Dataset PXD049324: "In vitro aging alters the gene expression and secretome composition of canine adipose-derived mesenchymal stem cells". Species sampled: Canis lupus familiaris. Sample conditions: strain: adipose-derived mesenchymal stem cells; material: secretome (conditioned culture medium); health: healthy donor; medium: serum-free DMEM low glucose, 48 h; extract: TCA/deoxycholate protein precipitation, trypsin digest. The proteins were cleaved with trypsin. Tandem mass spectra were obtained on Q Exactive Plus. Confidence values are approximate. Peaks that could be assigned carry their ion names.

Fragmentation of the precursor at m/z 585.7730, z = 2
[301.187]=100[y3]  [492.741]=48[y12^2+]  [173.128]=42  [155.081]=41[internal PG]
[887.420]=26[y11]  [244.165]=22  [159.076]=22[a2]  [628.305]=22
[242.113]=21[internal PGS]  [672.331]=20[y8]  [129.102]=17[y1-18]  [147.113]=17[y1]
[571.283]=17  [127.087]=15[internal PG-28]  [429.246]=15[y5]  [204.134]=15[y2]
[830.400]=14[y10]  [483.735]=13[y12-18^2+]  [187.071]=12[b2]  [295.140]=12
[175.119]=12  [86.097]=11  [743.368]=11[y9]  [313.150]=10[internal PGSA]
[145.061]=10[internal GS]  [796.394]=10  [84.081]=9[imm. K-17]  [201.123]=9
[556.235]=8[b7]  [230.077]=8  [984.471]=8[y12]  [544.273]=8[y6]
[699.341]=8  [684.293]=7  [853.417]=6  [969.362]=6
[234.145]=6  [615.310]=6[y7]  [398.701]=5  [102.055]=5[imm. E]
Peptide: GEPGSAGADGAPGK
Chance of being right: 0.99
Modifications: none | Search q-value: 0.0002 | Protein's organism: Canis lupus | Neutral mass: 1169.531 Da